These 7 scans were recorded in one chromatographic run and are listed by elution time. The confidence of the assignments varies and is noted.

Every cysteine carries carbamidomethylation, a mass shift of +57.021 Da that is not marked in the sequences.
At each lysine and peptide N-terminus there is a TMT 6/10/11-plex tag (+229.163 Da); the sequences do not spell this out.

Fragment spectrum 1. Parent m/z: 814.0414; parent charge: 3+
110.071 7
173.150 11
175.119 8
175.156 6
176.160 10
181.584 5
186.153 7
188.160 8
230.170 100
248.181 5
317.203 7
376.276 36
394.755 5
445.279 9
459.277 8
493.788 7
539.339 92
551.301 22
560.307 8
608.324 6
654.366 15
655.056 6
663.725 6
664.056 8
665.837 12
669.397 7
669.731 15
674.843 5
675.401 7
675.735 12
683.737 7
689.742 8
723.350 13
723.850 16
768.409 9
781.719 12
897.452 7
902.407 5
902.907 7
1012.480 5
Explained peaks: 230.170: whole tag, 317.203: b(1), 376.276: y(1), 394.755: b(3) 2+, 459.277: b(4) 2+, 493.788: b(5)-H3PO4 2+, 539.339: y(2), 551.301: b(6)-H3PO4 2+, 608.324: b(7)-H3PO4 2+, 654.366: y(3), 665.837: b(8)-H3PO4 2+, 723.350: b(9)-H3PO4 2+, 723.850: b(9)-H3PO4 2+ isotope, 768.409: y(4), 897.452: y(5), 902.407: b(12)-H3PO4 2+, 902.907: b(12)-H3PO4 2+ isotope, 1012.480: y(6)
Candidate: SKNES(ph)DNDDENDYK, 99%
Error: -1.0 ppm
Explained intensity: 68%
Bond coverage: 9 of 13
Source protein: Kelch domain-containing protein, putative (PF3D7_1468100, Q8IKF6)

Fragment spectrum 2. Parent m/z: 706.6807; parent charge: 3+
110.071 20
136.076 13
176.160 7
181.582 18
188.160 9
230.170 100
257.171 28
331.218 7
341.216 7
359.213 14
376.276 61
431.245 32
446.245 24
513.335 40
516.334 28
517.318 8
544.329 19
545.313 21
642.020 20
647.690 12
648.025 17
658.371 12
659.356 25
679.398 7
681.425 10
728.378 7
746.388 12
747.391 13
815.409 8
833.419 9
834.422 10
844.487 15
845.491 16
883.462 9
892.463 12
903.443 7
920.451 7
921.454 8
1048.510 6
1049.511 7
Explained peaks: 110.071: imm(H), 136.076: imm(Y), 230.170: whole tag, 257.171: y(2) 2+, 331.218: a(1), 341.216: y(4)-H3PO4 2+, 359.213: b(1), 376.276: y(1), 446.245: b(2), 513.335: y(2), 517.318: a(3), 545.313: b(3), 659.356: b(4), 681.425: y(4)-H3PO4, 728.378: b(5)-H2O, 746.388: b(5), 815.409: b(6)-H2O, 833.419: b(6), 844.487: y(5)-H3PO4, 845.491: y(5)-H3PO4 isotope, 892.463: a(7), 920.451: b(7), 921.454: b(7) isotope, 1048.510: b(8), 1049.511: b(8) isotope
Candidate: ESVNSSSQQYS(ph)VHK, 99%
Error: +0.3 ppm
Explained intensity: 69%
Bond coverage: 10 of 13
Source protein: Glideosome-associated protein 40, putative (PF3D7_0515700, Q8I3V1)

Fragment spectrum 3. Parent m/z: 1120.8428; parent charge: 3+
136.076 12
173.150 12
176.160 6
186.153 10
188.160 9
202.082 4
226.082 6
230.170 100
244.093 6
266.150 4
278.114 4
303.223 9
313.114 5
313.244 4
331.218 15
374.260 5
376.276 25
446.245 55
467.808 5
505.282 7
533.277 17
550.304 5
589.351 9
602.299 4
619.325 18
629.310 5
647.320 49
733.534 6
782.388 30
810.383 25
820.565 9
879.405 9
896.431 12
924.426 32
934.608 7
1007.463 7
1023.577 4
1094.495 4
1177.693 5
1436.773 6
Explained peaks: 136.076: imm(Y), 202.082: int SN, 226.082: int NE-H2O, 230.170: whole tag, 244.093: int NE, 278.114: int NY, 303.223: a(1), 331.218: b(1), 376.276: y(1), 446.245: b(2), 467.808: y(4) 2+, 505.282: a(3), 533.277: b(3), 589.351: y(6) 2+, 619.325: a(4), 629.310: b(4)-H2O, 647.320: b(4), 733.534: y(2), 782.388: a(5), 810.383: b(5), 820.565: y(3), 896.431: a(6), 924.426: b(6), 934.608: y(4), 1007.463: b(7)-CH4SO, 1177.693: y(6), 1436.773: y(9)
Candidate: TDSNYNM(ox)S(ph)NENESISGDNENSKK, 60%; else TDSNYNM(ox)SNENES(ph)ISGDNENSKK, 35%
Source protein: Serine/threonine-protein phosphatase (PF3D7_1018200, C6S3C9)

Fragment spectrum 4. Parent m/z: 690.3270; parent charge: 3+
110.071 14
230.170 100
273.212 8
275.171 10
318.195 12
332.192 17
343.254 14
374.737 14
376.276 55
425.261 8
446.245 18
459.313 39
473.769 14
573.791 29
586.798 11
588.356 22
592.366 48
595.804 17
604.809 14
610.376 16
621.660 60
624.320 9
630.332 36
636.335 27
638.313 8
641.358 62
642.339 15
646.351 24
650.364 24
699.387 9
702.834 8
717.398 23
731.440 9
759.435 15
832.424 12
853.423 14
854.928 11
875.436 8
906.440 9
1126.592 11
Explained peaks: 230.170: whole tag, 275.171: b(2) 2+, 332.192: b(3) 2+, 376.276: y(1), 459.313: y(2)-CH4SO, 473.769: b(6)-H3PO4 2+, 588.356: y(3)-CH4SO, 595.804: b(8)-H3PO4 2+, 646.351: b(3)-NH3, 717.398: y(4)-CH4SO, 759.435: b(4)-NH3, 832.424: y(5)-CH4SO
Candidate: YRNITS(ph)EDEEM(ox)K, 65%; else YRNIT(ph)SEDEEM(ox)K, 25%
Source protein: FHA domain-containing protein, putative (PF3D7_1307800, Q8IEN7)

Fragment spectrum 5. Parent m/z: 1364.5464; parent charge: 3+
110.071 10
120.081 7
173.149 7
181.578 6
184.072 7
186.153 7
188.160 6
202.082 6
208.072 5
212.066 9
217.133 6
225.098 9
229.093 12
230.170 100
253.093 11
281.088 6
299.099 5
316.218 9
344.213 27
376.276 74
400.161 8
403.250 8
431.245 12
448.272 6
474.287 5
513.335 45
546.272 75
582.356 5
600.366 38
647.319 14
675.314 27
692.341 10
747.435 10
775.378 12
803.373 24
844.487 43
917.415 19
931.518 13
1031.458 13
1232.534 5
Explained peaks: 110.071: imm(H), 120.081: imm(F), 184.072: int NS-H2O, 202.082: int NS, 225.098: int SH, 229.093: int NN, 230.170: whole tag, 316.218: a(1), 344.213: b(1), 376.276: y(1), 403.250: a(2), 431.245: b(2), 513.335: y(2), 546.272: b(3), 582.356: y(3)-H2O, 600.366: y(3), 647.319: a(4), 675.314: b(4), 747.435: y(4), 775.378: a(5), 803.373: b(5), 844.487: y(5), 917.415: b(6), 931.518: y(6), 1031.458: b(7), 1232.534: b(9)
Candidate: NSDEQNNSNNNNNNS(ph)SSSNFCS(ph)NNNSPFSHK, 10%; else NSDEQNNSNNNNNNSS(ph)SSNFCS(ph)NNNSPFSHK, 10%; else NSDEQNNSNNNNNNSSSS(ph)NFCS(ph)NNNSPFSHK, 10%; else NSDEQNNSNNNNNNSSS(ph)SNFCS(ph)NNNSPFSHK, 10%

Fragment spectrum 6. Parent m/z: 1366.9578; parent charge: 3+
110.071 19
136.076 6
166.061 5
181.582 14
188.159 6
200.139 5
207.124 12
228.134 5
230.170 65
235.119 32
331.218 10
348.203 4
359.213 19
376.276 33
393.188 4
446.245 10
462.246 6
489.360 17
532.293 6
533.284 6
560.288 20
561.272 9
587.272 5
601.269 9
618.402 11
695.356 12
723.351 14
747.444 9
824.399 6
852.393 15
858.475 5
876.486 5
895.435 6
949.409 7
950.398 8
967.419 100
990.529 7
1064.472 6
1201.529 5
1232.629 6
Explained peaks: 110.071: imm(H), 136.076: imm(Y), 200.139: int LN-CO, 207.124: int PH-CO, 228.134: int LN, 230.170: whole tag, 235.119: int PH, 331.218: a(1), 348.203: int PHL, 359.213: b(1), 376.276: y(1), 446.245: b(2), 462.246: int PHLN, 489.360: y(2), 532.293: a(3), 533.284: int PHLNA, 560.288: b(3), 601.269: b(8) 2+, 618.402: y(3), 695.356: a(4), 723.351: b(4), 747.444: y(4), 824.399: a(5), 852.393: b(5), 858.475: y(5)-H2O, 876.486: y(5), 949.409: b(6)-H2O, 950.398: b(6)-NH3, 967.419: b(6), 990.529: y(6), 1064.472: b(7), 1201.529: b(8), 1232.629: y(8)
Candidate: ESNYEDPHLNACLSDS(ph)NIDGVNINQNEEELK, 50%; else ESNYEDPHLNACLS(ph)DSNIDGVNINQNEEELK, 50%
Source protein: Uncharacterized protein (PF3D7_0822900, Q8IB63)

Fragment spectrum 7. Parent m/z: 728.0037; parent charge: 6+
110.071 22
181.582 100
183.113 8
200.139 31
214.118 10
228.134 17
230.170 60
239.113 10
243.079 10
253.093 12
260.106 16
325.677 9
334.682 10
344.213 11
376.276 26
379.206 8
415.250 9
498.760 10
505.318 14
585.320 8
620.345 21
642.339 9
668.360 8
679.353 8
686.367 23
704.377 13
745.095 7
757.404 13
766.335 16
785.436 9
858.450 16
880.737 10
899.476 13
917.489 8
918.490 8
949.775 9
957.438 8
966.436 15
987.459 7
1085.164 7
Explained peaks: 110.071: imm(H), 230.170: whole tag, 344.213: b(1), 376.276: y(1), 379.206: y(4) 2+, 415.250: b(2), 505.318: y(2), 585.320: b(4)-H3PO4, 620.345: y(3), 686.367: b(5)-H3PO4, 757.404: y(4), 766.335: b(5)-H2O, 785.436: b(6)-H3PO4, 858.450: y(5), 899.476: b(7)-H3PO4, 1085.164: y(25) 3+
Candidate: NAS(ph)TTVNIEMQNIDNIDHIHEHSCEGVHTHDEK, 35%; else NASTTVNIEMQNIDNIDHIHEHS(ph)CEGVHTHDEK, 35%; else NAST(ph)TVNIEMQNIDNIDHIHEHSCEGVHTHDEK, 10%; else NASTT(ph)VNIEMQNIDNIDHIHEHSCEGVHTHDEK, 5%
Source protein: Zinc transporter ZIP1 (ZIP1, C6KST8)

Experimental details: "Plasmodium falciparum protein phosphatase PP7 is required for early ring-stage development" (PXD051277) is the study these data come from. The sample was prepared from Plasmodium falciparum 3D7. Sample conditions: strain: 3D7 DiCre PP7-HA:loxP; material: schizonts (saponin-lysed parasite pellet); medium: RPMI 1640 with Albumax II in human erythrocytes; extract: SMOAC phosphopeptide enrichment, basic reversed-phase fractionation; tmt channels: vehicle (DMSO) vs rapamycin-induced PP7 disruption, 5 each; fraction: fraction 4. Proteins were proteolysed with trypsin. How were the spectra acquired? On Orbitrap Eclipse, using HCD.